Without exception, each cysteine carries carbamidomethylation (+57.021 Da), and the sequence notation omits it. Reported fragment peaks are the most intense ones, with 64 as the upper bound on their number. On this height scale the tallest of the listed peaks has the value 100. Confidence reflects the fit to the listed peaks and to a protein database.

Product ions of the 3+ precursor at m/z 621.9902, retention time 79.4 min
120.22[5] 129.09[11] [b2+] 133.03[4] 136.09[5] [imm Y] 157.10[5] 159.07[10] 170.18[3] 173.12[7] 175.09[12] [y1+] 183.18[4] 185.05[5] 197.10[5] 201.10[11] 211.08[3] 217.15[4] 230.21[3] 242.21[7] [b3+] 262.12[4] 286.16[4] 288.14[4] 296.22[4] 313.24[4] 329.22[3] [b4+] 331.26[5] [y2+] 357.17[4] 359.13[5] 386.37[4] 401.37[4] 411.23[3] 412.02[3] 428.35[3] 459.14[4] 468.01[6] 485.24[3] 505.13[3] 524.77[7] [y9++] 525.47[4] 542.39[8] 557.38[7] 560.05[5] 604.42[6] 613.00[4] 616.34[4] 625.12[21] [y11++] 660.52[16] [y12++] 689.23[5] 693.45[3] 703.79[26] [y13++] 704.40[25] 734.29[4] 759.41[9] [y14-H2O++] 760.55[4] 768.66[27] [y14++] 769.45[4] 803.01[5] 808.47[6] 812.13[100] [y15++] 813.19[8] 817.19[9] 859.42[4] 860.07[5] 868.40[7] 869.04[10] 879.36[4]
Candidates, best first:
1. GALSESAAEILAEAGYRR: near certain
Mods: none | Chemical formula: C79H130N24O28 | Monoisotopic mass: 1862.9486 Da | Explained intensity: 48% | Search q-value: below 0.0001 | Protein: ATP phosphoribosyltransferase (hisG, A0QZX1) | Position in protein: 14-31 | Taxon: Mycolicibacterium smegmatis | Precursor neutral mass: 1862.949 Da

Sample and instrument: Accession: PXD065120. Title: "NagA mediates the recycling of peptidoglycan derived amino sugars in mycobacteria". This sample is of Mycolicibacterium smegmatis origin. Conditions of this sample: material: whole cells; medium: Middlebrook 7H9; time: mid-exponential phase (OD600 0.8); genotype: nagA deletion mutant. The sample was digested using trypsin. The instrument used was Orbitrap Fusion. Fragment m/z values are accurate only to about 0.5.